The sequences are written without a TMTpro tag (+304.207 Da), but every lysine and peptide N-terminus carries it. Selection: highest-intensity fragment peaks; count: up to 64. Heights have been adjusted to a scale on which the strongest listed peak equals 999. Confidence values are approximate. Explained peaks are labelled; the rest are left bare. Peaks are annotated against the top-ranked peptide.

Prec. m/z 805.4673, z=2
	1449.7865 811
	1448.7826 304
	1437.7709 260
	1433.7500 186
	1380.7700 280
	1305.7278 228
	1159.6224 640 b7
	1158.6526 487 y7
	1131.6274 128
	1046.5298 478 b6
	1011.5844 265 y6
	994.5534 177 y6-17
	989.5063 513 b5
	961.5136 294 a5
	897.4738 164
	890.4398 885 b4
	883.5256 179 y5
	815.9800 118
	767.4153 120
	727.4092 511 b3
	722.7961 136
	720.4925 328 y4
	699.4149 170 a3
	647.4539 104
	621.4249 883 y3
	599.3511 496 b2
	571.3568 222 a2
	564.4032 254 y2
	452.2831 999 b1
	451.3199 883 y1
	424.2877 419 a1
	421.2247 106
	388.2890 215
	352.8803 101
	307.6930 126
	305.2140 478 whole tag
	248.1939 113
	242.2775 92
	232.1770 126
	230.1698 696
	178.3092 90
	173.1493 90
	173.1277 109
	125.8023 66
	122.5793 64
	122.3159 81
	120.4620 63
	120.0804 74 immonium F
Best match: FFQM[Dioxidation]VGLK, probable
Molecular formula: C63[13C]14H122N12[15N]4O18S; Calculated mass: 1608.9195 Da; Mass error: +0.4 ppm; Explained intensity: 66%; Bond coverage: 7 of 7; From protein: Parvalbumin alpha (Pvalb, P32848); Location: 30-37; Taxon: Mus musculus; Order taken from the database: none

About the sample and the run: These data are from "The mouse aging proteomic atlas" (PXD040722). This sample is of Mus musculus origin. Sample conditions: strain: C57BL/6J; genotype: wild type; mixed in run: ages 6, 15, 24 and 30 months. Peptides were produced with trypsin as the protease. Spectra were acquired on Orbitrap Fusion Lumos.